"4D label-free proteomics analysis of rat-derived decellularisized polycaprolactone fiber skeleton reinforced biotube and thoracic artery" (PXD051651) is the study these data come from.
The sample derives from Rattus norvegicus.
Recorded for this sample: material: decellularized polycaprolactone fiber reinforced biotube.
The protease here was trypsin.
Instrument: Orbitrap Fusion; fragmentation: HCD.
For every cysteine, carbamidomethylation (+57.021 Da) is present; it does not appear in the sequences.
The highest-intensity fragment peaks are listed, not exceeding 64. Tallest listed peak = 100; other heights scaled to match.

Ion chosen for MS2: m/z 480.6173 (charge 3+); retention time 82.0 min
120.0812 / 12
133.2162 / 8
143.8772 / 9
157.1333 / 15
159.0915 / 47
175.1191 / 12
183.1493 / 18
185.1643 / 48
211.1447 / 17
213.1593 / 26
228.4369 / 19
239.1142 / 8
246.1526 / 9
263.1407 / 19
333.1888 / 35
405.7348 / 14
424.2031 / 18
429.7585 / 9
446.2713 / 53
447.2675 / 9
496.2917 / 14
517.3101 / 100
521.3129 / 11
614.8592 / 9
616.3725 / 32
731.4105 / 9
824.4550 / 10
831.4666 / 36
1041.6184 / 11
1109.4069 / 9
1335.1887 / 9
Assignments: Imm-W at 159.0915 | y1 at 175.1191 | int(PI-CO) at 183.1493 | a2 at 185.1643 | int(PI) at 211.1447 | b2 at 213.1593 | y2 at 246.1526 | y3 at 333.1888 | y4 at 446.2713 | b4 at 496.2917 | y5 at 517.3101 | y10++ at 521.3129 | y6 at 616.3725 | b7 at 824.4550 | y8 at 831.4666 | y10 at 1041.6184
Leading candidate: VIWPISQVALSAR
Posterior probability: 99%
Modified residues: none; Formula: C67H110N18O17; Theoretical neutral mass: 1438.8296 Da; Explained intensity: 73%; Organism: Rattus norvegicus; Measured neutral mass: 1438.830 Da; Residues the ladder does not order: V1-I2, S6-Q7